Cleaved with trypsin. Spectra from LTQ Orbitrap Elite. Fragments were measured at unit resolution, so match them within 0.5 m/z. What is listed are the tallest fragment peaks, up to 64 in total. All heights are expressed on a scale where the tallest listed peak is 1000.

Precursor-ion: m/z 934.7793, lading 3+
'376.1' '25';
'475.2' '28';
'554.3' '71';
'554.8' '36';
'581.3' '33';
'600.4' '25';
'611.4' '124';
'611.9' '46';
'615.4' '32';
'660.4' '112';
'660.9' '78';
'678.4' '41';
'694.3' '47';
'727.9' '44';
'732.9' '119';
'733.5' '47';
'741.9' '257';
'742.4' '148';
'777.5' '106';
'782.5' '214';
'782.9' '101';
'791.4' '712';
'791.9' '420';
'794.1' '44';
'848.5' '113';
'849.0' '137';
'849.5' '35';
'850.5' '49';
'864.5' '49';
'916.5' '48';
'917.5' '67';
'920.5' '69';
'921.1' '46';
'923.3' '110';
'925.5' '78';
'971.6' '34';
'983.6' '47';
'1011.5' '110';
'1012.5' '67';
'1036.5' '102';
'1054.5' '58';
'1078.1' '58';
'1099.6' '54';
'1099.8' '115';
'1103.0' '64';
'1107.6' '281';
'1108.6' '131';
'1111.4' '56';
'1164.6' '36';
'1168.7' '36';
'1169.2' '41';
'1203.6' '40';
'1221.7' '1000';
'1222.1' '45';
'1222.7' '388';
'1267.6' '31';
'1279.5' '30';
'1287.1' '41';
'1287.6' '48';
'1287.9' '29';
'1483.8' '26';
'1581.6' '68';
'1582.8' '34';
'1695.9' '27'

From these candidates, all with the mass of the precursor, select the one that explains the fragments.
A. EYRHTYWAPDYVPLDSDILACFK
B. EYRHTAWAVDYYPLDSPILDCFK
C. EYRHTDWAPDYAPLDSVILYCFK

Best fit: A

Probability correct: 0.99
Labelled peaks: 581.3 (y5); 694.3 (y6); 1011.5 (y9); 1221.7 (y11); 611.4 (y11(2+)); 1483.8 (y13); 1695.9 (y15); 848.5 (y15(2+)); 850.5 (b6); 1036.5 (b7); 1107.6 (b8); 660.4 (b10(2+)); 741.9 (b11(2+)); 1581.6 (b12); 791.4 (b12(2+)); 732.9 (b11-H2O(2+)); 782.5 (b12-H2O(2+)); 1012.5 (y9 13C); 1108.6 (b8 13C); 1582.8 (b12 13C)